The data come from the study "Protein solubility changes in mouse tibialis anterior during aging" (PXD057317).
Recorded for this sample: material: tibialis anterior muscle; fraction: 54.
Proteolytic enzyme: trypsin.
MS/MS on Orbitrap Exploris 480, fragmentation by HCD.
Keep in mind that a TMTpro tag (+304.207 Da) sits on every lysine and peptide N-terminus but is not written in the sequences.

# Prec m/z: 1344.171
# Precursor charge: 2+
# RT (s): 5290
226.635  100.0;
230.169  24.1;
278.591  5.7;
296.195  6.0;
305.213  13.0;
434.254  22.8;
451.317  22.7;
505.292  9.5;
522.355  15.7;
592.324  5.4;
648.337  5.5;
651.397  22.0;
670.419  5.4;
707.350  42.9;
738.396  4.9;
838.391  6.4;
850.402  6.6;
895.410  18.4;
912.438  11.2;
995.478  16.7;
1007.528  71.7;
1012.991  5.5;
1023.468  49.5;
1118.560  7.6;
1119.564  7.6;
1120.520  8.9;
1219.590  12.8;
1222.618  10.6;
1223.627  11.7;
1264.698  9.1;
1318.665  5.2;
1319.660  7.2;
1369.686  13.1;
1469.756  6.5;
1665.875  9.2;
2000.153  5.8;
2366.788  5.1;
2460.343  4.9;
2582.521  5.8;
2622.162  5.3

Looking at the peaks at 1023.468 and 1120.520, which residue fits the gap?
The gap amounts to 97.052; the matching residue is proline (P) at residue mass 97.053.

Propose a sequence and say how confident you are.
EASDMGQPVVFSQPGSDEAK (0.99)

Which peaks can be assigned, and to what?
451.317 -> y1, 522.355 -> y2, 651.397 -> y3, 1007.528 -> y7, 1222.618 -> y9, 1369.686 -> y10, 434.254 -> b1, 505.292 -> b2, 592.324 -> b3, 707.350 -> b4, 838.391 -> b5, 895.410 -> b6, 1023.468 -> b7, 1120.520 -> b8, 1219.590 -> b9, 1318.665 -> b10, 1118.560 -> y8-NH3, 995.478 -> a7, 296.195 -> int PVV, 305.213 -> tag ion, 1119.564 -> y8-NH3 13C, 1223.627 -> y9 13C, 1319.660 -> b10 13C

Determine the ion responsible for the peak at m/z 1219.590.
The peak at m/z 1219.590 is the ion b9, which here means the first 9 residues (EASDMGQPV), charge 1+.

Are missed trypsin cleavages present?
It has none.

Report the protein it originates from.
Iron-sulfur cluster transfer protein NUBPL (Nubpl, Q9CWD8), residues 282 to 301.